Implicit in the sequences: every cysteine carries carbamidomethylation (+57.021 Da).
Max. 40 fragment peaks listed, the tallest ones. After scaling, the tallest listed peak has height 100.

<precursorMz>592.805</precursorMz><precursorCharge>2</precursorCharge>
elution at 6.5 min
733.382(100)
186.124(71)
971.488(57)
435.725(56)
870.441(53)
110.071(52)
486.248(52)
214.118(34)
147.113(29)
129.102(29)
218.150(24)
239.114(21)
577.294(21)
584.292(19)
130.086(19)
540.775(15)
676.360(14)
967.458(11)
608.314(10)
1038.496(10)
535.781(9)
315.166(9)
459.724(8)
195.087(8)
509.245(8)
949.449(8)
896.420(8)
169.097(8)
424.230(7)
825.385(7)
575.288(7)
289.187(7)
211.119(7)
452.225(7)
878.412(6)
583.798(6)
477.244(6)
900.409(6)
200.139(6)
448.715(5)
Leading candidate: NVTHGVSNSAAK (99%)
Calculated mass: 1183.5945 Da | Matched intensity: 94% | Source protein: Intermembrane lipid transfer protein VPS13D (VPS13D, Q5THJ4) | Organism: Homo sapiens | Measured neutral mass: 1183.595 Da
Peak annotations:
- imm. H, 110.071
- y1-H2O, 129.102
- y1-NH3, 130.086
- y1, 147.113
- a2, 186.124
- HG internal, 195.087
- y2-H2O, 200.139
- TH-CO internal, 211.119
- b2, 214.118
- y2, 218.150
- TH internal, 239.114
- y3, 289.187
- b3, 315.166
- a4, 424.230
- y9++, 435.725
- b9++, 448.715
- b4, 452.225
- y10-H2O++, 477.244
- y10++, 486.248
- b5, 509.245
- y11++, 535.781
- y6, 577.294
- prec-H2O++, 583.798
- prec-NH3++, 584.292
- b6, 608.314
- y7, 676.360
- y8, 733.382
- y9, 870.441
- b9-H2O, 878.412
- b9, 896.420
- b10-H2O, 949.449
- b10, 967.458
- y10, 971.488
- b11, 1038.496

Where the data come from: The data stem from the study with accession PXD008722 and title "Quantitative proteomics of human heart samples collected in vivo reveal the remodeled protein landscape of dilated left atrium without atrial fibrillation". The sample under study is from Homo sapiens. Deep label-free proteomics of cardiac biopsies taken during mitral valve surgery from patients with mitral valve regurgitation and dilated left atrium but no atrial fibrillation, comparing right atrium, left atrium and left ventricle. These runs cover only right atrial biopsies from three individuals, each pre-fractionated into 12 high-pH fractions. Sample details: material: right atrium biopsy; clinical group: mitral valve regurgitation; fraction: 1. The enzyme used for digestion was trypsin. The spectra come from Q Exactive, and fragmentation was by HCD.